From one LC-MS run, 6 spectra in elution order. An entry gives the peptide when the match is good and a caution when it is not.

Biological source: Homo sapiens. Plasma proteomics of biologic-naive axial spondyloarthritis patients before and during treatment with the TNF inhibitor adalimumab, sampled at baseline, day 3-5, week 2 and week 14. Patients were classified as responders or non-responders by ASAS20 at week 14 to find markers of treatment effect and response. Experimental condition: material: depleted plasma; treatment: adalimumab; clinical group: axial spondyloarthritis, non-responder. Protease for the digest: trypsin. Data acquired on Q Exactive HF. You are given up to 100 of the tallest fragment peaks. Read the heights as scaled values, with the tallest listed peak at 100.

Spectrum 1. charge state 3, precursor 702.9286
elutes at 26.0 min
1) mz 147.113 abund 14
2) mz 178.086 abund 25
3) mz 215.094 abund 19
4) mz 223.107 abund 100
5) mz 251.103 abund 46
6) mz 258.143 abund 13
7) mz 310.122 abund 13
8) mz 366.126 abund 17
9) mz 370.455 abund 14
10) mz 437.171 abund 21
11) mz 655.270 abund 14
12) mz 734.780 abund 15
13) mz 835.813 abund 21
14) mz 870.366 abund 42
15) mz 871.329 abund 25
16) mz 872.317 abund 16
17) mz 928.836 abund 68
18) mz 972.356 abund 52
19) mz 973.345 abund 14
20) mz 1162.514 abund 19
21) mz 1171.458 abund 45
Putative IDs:
#1 YSDASDC(+57.02)HGEDSQ(+0.98)AFC(+57.02)EK | low, 60%
Explained peaks:
a2: 223.11
y16^2+: 928.84
y17^2+: 972.36
b2: 251.10
y10: 1171.46
y7: 870.37
y15^2+: 871.33
y14^2+: 835.81
b4: 437.17
b3: 366.13
y12^2+: 734.78
y1: 147.11
y2-H2O: 258.14

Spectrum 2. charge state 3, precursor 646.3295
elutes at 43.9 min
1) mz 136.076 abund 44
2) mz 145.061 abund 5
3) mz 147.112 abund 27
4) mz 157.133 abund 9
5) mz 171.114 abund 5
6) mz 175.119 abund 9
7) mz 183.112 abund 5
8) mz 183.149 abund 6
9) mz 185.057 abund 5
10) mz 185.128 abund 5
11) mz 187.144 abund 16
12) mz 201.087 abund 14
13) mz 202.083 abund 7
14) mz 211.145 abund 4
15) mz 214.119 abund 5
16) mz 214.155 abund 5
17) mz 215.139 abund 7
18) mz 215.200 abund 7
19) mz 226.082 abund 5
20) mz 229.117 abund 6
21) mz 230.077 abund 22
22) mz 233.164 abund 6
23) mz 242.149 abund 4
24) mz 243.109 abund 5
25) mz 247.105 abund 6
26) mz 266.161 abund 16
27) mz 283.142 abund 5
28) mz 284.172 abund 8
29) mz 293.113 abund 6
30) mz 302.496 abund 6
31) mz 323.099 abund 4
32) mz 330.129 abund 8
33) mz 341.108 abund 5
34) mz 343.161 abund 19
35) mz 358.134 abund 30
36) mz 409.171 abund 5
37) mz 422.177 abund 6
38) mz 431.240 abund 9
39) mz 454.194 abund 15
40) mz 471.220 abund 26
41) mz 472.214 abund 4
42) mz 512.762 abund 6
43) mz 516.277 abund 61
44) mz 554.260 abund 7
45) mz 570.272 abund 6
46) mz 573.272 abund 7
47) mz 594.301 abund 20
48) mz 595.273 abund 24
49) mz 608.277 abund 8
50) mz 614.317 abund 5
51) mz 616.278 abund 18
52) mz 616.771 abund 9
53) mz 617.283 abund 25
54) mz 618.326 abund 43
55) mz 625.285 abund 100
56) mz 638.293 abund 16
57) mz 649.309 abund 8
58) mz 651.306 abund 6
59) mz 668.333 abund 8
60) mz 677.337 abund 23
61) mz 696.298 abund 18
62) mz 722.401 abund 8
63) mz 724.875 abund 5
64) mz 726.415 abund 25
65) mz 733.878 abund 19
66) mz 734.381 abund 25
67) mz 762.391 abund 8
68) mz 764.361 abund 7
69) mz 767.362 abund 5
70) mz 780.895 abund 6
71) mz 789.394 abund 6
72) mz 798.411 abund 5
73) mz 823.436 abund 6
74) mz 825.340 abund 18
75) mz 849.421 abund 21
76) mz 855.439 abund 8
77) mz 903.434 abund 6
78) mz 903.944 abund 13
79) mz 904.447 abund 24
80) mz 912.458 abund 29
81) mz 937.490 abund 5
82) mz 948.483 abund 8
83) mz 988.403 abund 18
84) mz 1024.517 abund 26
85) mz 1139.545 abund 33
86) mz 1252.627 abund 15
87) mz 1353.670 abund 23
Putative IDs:
#1 IN(+0.98)NQLTLDSNTKYFHK | fairly high, 95%
Explained peaks:
immonium Y: 136.08
y9: 1139.55
internal N(+0.98)NQ: 358.13
y15^2+: 912.46
y1: 147.11
b4: 471.22
y8: 1024.52
y12^2+ M+1: 734.38
y15-NH3^2+ M+1: 904.45
y11^2+: 677.34
y11: 1353.67
y4: 594.30
b3: 343.16
y12^2+: 733.88
y2-H2O: 266.16
b4-NH3: 454.19
y10: 1252.63
y15-NH3^2+: 903.94
y3: 431.24
b6-NH3: 668.33
y2: 284.17
y5: 722.40
y15-H2O^2+: 903.43
b2: 229.12
y13-NH3^2+: 789.39
y9^2+: 570.27
y6: 823.44
y8^2+: 512.76
y12-H2O^2+: 724.88
y7: 937.49

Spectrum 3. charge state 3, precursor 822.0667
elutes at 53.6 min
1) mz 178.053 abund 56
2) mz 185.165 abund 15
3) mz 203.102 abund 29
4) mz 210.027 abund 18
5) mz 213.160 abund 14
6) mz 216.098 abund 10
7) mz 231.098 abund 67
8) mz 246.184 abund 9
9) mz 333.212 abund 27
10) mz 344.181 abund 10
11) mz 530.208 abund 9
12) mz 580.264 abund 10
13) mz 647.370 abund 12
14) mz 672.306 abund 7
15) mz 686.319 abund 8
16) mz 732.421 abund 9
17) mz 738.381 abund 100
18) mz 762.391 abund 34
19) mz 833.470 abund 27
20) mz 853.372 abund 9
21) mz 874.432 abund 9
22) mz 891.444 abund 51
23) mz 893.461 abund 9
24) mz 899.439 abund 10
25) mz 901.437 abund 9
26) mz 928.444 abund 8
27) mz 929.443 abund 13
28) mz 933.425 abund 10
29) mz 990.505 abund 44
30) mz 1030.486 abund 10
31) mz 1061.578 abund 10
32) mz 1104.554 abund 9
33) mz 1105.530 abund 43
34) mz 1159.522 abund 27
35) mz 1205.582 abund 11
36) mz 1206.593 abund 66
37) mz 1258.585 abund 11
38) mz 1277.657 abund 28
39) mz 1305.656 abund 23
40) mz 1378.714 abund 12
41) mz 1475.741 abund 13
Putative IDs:
#1 TEIDKPSQMQ(+0.98)VTDVQ(+0.98)DNSISVK | fairly high, 95%
Explained peaks:
b2: 231.10
y11: 1206.59
y8: 891.44
y9: 990.51
y10: 1105.53
y7: 762.39
a2: 203.10
b10: 1159.52
y3: 333.21
y12: 1305.66
y6: 647.37
b11: 1258.59
b9: 1030.49
b8: 899.44
b10^2+: 580.26
internal SQ: 216.10
b3: 344.18
y8-NH3: 874.43
y2: 246.18

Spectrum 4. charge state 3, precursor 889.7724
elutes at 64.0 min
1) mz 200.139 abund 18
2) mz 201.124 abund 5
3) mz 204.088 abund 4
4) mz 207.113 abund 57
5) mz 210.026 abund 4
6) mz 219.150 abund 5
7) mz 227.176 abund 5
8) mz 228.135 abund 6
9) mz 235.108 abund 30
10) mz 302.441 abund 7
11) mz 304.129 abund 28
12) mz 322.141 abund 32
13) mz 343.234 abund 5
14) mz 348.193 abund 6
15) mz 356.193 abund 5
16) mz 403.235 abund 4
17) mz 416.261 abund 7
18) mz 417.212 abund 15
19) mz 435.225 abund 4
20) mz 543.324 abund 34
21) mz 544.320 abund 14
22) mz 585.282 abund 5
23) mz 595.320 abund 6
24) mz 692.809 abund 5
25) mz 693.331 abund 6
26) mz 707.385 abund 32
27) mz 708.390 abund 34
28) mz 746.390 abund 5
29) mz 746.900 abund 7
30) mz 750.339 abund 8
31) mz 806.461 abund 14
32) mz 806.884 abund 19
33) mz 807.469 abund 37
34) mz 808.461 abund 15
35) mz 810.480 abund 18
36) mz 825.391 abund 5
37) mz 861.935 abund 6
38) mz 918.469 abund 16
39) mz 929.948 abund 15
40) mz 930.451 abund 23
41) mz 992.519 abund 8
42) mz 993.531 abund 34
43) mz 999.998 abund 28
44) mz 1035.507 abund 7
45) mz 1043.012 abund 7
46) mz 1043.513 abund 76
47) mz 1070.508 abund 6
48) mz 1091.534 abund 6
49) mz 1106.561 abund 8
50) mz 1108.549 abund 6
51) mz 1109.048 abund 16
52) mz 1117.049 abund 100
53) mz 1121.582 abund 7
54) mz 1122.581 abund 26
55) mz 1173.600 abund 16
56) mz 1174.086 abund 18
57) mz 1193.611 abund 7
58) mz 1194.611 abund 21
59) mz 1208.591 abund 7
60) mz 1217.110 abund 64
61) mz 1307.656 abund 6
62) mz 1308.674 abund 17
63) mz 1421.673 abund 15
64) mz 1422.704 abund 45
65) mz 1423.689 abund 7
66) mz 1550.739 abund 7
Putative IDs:
#1 AYSLFSYNTQGRDN(+0.98)ELLVYKER | very low, 35%
#2 AYSLFSYNTQ(+0.98)GRDNELLVYKER | very low, 35%
#3 AYSLFSYN(+0.98)TQGRDNELLVYKER | very low, 15%
The doubt is over which residue is modified.
Explained peaks (first sequence):
y18^2+: 1117.05
y17^2+: 1043.51
y20^2+: 1217.11
a2: 207.11
y6: 807.47
b3: 322.14
b2: 235.11
y16^2+: 1000.00
b3-H2O: 304.13
y19^2+: 1173.60
y15^2+: 918.47
b4-H2O: 417.21
y12^2+: 746.90
y20-NH3^2+: 1208.59
y4: 595.32
internal SLF: 348.19
internal SL: 201.12
internal LL: 227.18
b4: 435.23

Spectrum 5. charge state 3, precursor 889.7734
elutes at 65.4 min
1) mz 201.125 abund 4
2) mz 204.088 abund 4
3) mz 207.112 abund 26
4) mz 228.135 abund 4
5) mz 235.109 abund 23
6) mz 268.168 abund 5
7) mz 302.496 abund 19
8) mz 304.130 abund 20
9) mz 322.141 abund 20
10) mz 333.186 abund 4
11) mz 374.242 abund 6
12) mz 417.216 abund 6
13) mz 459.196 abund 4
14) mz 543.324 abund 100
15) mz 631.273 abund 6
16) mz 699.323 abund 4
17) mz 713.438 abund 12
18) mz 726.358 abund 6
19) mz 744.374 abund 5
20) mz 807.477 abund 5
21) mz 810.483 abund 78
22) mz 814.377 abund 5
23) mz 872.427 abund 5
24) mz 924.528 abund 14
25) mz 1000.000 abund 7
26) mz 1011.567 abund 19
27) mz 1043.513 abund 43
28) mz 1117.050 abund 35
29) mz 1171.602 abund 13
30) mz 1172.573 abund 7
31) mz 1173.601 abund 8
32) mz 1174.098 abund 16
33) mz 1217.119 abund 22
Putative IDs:
#1 AYSLFSYNTQ(+0.98)GRDNELLVYKER | very low, 35%
#2 AYSLFSYNTQGRDN(+0.98)ELLVYKER | very low, 30%
#3 AYSLFSYN(+0.98)TQGRDNELLVYKER | very low, 15%
The doubt is over which residue is modified.
Explained peaks (first sequence):
y17^2+: 1043.51
y18^2+: 1117.05
a2: 207.11
b2: 235.11
y20^2+: 1217.12
b3-H2O: 304.13
b3: 322.14
y19^2+ M+1: 1174.10
y19^2+: 1173.60
y16^2+: 1000.00
b4-H2O: 417.22
y6: 807.48
b7-H2O: 814.38

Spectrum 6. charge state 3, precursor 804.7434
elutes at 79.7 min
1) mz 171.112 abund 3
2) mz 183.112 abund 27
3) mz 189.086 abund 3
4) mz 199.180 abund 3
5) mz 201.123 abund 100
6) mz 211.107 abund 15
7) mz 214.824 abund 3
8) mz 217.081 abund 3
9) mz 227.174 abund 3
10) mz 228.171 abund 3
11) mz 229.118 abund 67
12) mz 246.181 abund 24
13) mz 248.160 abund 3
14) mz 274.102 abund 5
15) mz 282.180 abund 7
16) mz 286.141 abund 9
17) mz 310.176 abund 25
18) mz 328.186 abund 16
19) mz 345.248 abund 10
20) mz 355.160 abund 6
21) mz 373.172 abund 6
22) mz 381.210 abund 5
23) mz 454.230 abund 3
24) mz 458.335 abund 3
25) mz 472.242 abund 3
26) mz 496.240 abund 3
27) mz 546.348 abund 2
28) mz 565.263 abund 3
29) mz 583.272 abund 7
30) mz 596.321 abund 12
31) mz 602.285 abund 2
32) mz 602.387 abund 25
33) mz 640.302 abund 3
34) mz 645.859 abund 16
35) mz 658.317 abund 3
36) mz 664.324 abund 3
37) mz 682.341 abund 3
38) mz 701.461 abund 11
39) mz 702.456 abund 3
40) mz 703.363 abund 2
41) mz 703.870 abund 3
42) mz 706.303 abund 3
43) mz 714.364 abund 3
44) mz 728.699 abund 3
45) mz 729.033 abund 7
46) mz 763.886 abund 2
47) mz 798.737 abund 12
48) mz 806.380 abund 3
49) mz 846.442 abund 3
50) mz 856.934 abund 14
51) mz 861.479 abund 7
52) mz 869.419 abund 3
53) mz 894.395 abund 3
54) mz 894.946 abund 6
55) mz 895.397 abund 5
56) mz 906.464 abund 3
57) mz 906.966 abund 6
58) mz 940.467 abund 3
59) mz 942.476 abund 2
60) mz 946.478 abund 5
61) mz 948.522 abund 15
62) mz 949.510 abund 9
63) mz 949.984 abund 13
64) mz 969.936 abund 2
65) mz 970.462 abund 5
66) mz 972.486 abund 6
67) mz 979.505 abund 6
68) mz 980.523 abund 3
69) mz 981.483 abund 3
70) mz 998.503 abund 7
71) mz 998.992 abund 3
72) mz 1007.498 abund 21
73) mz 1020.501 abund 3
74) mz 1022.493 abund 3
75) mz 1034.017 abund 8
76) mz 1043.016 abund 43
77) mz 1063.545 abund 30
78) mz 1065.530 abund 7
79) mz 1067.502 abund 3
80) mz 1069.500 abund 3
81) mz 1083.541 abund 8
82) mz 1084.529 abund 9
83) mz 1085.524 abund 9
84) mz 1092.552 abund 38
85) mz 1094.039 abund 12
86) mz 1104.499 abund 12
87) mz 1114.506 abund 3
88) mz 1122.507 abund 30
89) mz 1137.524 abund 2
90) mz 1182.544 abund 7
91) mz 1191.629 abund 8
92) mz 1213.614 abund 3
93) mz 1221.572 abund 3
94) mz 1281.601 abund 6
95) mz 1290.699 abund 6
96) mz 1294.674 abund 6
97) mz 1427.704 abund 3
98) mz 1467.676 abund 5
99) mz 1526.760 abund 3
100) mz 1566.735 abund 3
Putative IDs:
#1 EVVADSVWVDVKDSC(+57.02)VGSLVVK plus a sodium ion in place of a proton (+21.982 Da), site not determined | fairly high, 90%
Explained peaks:
a2: 201.12
b2: 229.12
y19^2+: 1043.02
y20^2+: 1092.55
y10: 1063.55
b10: 1122.51
y6: 602.39
b3-H2O: 310.18
y2: 246.18
y18^2+: 1007.50
y12^2+: 645.86
b3: 328.19
b2-H2O: 211.11
y9: 948.52
y15^2+: 856.93
y17^2+: 949.98
precursor-H2O^3+: 798.74
y11^2+: 596.32
b10-H2O: 1104.50
y7: 701.46
y3: 345.25
internal VAD: 286.14
y20-H2O^2+: 1083.54
y19-H2O^2+: 1034.02
y11: 1191.63
y8: 861.48
b6-H2O: 583.27
y18-H2O^2+: 998.50
y12: 1290.70
internal VADS: 373.17
internal ADS: 274.10
b4-H2O: 381.21
b5-H2O: 496.24
y2-H2O: 228.17
y4: 458.34
y14: 1526.76
y18-NH3^2+: 998.99
b11: 1221.57
b7-H2O: 682.34
y13: 1427.70
y20^3+: 728.70
y16^2+: 906.46
internal VA: 171.11
y13^2+: 714.36
y14^2+: 763.89